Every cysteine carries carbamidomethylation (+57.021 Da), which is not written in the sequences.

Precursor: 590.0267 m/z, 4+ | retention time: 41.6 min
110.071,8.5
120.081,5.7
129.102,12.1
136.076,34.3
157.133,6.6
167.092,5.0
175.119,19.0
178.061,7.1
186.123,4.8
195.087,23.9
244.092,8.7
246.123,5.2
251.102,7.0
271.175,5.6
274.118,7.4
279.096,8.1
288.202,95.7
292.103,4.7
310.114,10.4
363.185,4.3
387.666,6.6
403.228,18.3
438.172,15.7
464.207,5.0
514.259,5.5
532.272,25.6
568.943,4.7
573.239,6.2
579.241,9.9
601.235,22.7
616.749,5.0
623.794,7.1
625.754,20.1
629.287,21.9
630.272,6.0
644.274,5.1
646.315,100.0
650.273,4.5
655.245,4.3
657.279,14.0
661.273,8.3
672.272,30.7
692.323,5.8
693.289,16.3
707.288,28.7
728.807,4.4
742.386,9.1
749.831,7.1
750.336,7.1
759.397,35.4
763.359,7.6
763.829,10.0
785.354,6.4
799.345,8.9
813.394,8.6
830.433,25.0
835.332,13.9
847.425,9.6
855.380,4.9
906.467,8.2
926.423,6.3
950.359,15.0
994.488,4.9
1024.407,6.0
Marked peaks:
175.119,y1
288.202,y2
403.228,y3
532.272,y4
646.315,y5
759.397,y6
830.433,y7
195.087,b2
310.114,b3
438.172,b4
601.235,b5
672.272,b6
835.332,b7
950.359,b8
625.754,b11 2+
707.288,b12 2+
763.829,b13 2+
799.345,b14 2+
271.175,y2-NH3
514.259,y4-H2O
629.287,y5-NH3
292.103,b3-H2O
655.245,b6-NH3
616.749,b11-H2O 2+
167.092,a2
573.239,a5
644.274,a6
186.123,internal-GK
244.092,internal-DQ
251.102,internal-YD-CO
279.096,internal-YD
110.071,H immonium
136.076,Y immonium
Rank 1: GHDQYAYDGKDYIALNEDLR at M+1
Confidence in the match: fairly confident
Explained intensity: 74%
Protein match: HLA class I histocompatibility antigen, B alpha chain (HLA-B, P01889)
Location: 136-155
Observed mass: 2356.078 Da (M+1 peak)
Order taken from the database: G1-H2, G9-D11

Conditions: The analysed material came from Homo sapiens. Digestion enzyme: trypsin. Method used for fragmentation: HCD.